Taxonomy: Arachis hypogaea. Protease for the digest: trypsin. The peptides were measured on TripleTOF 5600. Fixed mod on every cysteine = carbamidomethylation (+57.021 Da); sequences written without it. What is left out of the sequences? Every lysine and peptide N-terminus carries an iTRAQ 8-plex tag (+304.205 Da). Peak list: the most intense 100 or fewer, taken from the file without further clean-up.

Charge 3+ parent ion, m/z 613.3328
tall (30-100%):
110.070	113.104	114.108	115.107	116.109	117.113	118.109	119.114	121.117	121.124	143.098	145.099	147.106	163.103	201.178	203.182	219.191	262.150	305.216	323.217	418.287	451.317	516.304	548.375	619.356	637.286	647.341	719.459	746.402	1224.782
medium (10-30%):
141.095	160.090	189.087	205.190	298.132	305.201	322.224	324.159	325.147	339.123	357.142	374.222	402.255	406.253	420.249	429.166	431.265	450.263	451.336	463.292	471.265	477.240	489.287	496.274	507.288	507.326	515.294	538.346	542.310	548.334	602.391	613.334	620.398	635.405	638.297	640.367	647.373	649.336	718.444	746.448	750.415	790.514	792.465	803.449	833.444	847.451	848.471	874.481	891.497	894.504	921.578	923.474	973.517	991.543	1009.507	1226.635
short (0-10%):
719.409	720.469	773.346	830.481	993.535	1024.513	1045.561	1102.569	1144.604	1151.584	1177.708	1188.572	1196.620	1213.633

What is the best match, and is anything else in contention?
PNMVTPGSDSPK
Estimated probability: 0.99
Next best: none found

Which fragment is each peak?
reporter 113.10, reporter 114.11, reporter 115.11, reporter 116.11, reporter 117.11, reporter 118.11, reporter 119.11, reporter 121.12, y1 451.32, y7^2+ 496.27, b2 516.30, y2 548.38, precursor^3+ 613.33, a3 619.36, y3 635.41, b3 647.34, b4 746.40, y4 750.42, b5 847.45, y7-H2O 973.52, y7 991.54

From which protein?
Fructose-bisphosphate aldolase (Ahy_B06g083092, A0A444YP93), residues 226 to 237 (other genes whose proteins hold it: 3).